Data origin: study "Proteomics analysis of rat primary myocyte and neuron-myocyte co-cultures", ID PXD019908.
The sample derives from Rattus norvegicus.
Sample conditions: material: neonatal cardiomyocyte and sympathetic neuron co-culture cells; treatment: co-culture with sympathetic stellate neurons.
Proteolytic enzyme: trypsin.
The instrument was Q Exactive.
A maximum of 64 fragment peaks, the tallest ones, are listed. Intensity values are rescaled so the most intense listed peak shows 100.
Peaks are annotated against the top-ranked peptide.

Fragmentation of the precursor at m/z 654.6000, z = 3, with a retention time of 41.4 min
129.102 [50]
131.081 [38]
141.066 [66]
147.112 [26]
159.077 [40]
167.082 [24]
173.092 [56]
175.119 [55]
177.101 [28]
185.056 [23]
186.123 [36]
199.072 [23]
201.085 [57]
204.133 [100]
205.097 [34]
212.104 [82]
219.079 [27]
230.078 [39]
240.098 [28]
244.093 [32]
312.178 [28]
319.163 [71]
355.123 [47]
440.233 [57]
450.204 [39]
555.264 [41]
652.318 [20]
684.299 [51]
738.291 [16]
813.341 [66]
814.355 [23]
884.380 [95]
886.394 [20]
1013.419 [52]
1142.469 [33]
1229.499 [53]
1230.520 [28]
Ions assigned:
y1 +R: 175.119
y2 +H: 312.178
y3 +Q: 440.233
y4 +D: 555.264
y5 +E: 684.299
y6 +E: 813.341
y7 +A: 884.380
y8 +E: 1013.419
y9 +E: 1142.469
y10 +S: 1229.499
y12^2+ +DM: 738.291
b2 +GT: 159.077
b2-18: 141.066
b3-18: 212.104
a2: 131.081
internal TA: 173.092
internal AE: 201.085
internal MS: 219.079
internal QD: 244.093
Sequences that fit:
1. GTAEQDMSEEAEEDQHR (highly likely, 90%)
Mods: none
Molecular formula: C75H116N24O36S
Monoisotopic mass: 1960.7705 Da
Explained intensity: 59%
Cleavages seen: 12 of 16
Protein match: Erythrocyte membrane protein band 4.1-like 2 (Epb41l2, A0A0G2K162)
Taxon: Rattus norvegicus